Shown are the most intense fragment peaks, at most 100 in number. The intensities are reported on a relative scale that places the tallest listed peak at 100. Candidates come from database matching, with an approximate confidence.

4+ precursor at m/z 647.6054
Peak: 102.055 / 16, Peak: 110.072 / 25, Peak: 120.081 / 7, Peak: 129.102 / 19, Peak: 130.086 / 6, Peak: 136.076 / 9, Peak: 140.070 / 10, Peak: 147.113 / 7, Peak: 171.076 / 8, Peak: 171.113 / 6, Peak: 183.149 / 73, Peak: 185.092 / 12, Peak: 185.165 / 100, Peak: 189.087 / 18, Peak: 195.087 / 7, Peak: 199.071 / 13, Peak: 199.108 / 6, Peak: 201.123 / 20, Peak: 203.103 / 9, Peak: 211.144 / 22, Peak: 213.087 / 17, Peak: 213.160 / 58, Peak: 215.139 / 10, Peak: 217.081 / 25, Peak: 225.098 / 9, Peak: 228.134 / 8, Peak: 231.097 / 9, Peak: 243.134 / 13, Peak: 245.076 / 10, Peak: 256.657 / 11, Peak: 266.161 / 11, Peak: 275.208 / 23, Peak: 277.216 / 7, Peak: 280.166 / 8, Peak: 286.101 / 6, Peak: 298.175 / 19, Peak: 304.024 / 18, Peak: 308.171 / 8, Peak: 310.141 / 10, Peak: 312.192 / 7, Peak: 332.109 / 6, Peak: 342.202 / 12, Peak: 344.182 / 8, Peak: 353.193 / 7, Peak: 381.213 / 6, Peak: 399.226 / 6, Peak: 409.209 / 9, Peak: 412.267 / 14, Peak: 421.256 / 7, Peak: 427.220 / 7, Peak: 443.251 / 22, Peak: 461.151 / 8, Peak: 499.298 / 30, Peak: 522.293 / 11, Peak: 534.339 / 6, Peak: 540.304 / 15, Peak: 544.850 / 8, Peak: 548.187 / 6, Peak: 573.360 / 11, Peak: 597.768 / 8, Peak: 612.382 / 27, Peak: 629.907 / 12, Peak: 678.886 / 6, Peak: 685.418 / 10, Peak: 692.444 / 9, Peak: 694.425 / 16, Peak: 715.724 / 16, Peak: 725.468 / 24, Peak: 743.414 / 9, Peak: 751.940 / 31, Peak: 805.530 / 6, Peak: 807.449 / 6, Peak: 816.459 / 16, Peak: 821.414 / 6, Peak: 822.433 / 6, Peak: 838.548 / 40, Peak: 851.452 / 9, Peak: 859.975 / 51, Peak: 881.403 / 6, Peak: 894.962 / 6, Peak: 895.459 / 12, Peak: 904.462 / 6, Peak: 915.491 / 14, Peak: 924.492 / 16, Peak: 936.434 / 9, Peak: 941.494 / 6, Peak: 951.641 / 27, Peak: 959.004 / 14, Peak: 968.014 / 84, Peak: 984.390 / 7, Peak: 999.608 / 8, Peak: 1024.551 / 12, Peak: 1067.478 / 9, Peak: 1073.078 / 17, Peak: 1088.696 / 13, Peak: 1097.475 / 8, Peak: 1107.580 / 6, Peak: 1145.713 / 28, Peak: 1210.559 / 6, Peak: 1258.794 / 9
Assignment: VLETPISESEDELGHILLLSHKK
Match probability: 99%
Error: +0.8 ppm; Bonds covered: 21 of 22; Protein match: RNA polymerase sigma factor SigA (rpoD, A0AAI8MLS5); Protein positions: 237-259
Peak labels: E immonium (102.055); H immonium (110.072); y1-H2O (129.102); y1-NH3 (130.086); y1 (147.113); internal LG (171.113); internal PI-CO (183.149); a2 (185.165); internal SE-CO (189.087); internal GH (195.087); internal SE-H2O (199.071); internal TP (199.108); internal IS (201.123); internal ET-CO (203.103); internal PI (211.144); internal ET-H2O (213.087); b2 (213.160); internal LE-CO (215.139); internal SE (217.081); internal SH (225.098); internal ET (231.097); internal LE (243.134); internal ED (245.076); internal HK (266.161); y2 (275.208); internal PIS-H2O (280.166); internal PIS (298.175); internal LGH (308.171); internal TPI (312.192); internal SED (332.109); b3 (342.202); internal LET (344.182); internal SHK (353.193); internal TPIS (399.226); y3 (412.267); internal LGHI (421.256); internal PISE (427.220); b4 (443.251); internal ESED (461.151); y4 (499.298); b5-H2O (522.293); b5 (540.304); y9²⁺ (544.850); y10²⁺ (573.360); y5 (612.382); y11²⁺ (629.907); y12-H2O²⁺ (685.418); y12²⁺ (694.425); y19³⁺ (715.724); y6 (725.468); y13²⁺ (751.940); y14-H2O²⁺ (807.449); y14²⁺ (816.459); y7 (838.548); b8-H2O (851.452); y15²⁺ (859.975); y16-H2O²⁺ (915.491); y16²⁺ (924.492); y8 (951.641); y17-H2O²⁺ (959.004); y17²⁺ (968.014); y18²⁺ (1024.551); y19²⁺ (1073.078); y9 (1088.696); y10 (1145.713); y11 (1258.794)

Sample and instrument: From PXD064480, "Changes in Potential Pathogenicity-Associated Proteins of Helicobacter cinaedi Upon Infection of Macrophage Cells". The sample originates from Helicobacter cinaedi CCUG 18818 = ATCC BAA-847. Conditions of this sample: strain: ATCC BAA-847. Digested with trypsin. Tandem mass spectra were obtained on Q Exactive HF.